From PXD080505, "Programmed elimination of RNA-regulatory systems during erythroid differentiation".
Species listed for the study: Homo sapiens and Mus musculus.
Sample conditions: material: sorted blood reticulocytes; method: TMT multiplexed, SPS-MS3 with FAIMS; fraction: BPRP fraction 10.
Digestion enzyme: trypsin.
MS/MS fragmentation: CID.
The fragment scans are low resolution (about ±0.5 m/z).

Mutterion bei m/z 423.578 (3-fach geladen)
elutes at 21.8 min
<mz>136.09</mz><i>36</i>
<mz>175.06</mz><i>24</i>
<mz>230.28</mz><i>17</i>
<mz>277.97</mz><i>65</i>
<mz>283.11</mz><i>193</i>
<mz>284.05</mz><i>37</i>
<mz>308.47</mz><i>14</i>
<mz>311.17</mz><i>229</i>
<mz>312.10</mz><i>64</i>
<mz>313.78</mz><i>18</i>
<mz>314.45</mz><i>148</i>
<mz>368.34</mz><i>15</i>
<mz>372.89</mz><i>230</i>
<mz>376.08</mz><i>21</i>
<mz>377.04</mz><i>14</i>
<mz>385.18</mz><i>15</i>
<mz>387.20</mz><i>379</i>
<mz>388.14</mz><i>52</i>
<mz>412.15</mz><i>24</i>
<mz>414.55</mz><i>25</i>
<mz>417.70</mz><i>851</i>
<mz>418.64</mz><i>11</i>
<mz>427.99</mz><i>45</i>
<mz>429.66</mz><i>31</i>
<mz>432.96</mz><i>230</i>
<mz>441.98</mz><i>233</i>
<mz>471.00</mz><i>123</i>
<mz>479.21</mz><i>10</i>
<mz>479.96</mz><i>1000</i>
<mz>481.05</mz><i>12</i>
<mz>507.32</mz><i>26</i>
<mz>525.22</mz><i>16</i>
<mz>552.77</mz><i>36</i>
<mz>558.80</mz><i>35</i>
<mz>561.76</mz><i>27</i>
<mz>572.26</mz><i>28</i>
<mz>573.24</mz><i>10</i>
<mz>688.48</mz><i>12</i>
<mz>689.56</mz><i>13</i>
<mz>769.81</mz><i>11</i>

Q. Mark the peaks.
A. 175.06 (y1), 387.20 (y3), 372.89 (y4++), 479.96 (y6++), 311.17 (b2), 412.15 (b3), 525.22 (b4), 441.98 (b5++), 471.00 (y6-H2O++), 314.45 (y6-H2O+++), 507.32 (b4-H2O), 432.96 (b5-H2O++), 283.11 (a2), 417.70 (precursor-H2O+++), 136.09 (imm. Y), 388.14 (y3 isotope)

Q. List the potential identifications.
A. FYTLK[TMT6plex]PDR
Estimated probability: 99%
Runners-up: none found

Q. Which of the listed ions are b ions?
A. b2, b3, b4 and b5.